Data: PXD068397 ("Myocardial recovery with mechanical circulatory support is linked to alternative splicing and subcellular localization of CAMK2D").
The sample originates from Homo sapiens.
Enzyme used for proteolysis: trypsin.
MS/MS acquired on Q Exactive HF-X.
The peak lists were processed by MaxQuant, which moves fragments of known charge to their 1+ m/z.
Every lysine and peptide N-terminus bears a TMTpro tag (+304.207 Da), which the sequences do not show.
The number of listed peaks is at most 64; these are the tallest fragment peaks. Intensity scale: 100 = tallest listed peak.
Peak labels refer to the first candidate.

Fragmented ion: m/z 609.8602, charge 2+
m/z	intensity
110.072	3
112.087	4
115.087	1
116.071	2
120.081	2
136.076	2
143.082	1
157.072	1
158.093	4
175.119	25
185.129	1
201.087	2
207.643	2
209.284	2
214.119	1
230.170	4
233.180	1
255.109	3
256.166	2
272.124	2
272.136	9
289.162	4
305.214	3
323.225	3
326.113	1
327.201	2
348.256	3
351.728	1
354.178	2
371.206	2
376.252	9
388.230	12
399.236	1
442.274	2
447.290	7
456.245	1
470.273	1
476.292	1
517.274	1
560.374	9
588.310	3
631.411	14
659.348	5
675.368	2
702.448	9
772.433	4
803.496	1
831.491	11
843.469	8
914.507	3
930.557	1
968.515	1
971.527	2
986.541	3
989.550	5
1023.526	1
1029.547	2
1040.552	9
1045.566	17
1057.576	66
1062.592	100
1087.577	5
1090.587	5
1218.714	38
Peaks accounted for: 175.119 y(1) +R, 289.162 y(2) +N, 388.230 y(3) +V, 517.274 y(4) +E, 588.310 y(5) +A, 659.348 y(6) +A, 772.433 y(7) +L, 843.469 y(8) +A, 376.252 b(1) +A, 447.290 b(2) +A, 560.374 b(3) +L, 631.411 b(4) +A, 702.448 b(5) +A, 831.491 b(6) +E, 930.557 b(7) +V, 158.093 y(1)-NH3, 272.136 y(2)-NH3, 371.206 y(3)-NH3, 348.256 a(1), 803.496 a(6), 1218.714 precursor, 256.166 int ALA, 272.124 int AAE, 327.201 int ALAA, 112.087 immonium R-NH3, 305.214 whole tag
Top candidate: AALAAEVNR
Estimated confidence: very strong, 99%
Could also be: nothing close
PTMs: only the fixed ones | Formula: C46[13C]7H92N14[15N]2O16 | Theoretical neutral mass: 1217.7053 Da | Precursor error: +0.5 ppm | Explained intensity: 42% | Bonds covered: 8 of 8 | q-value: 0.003 | Protein: Desmin (DES, P17661) | Organism: Homo sapiens | Cleavage: one end was not made by the enzyme | Stretches of unproven order: none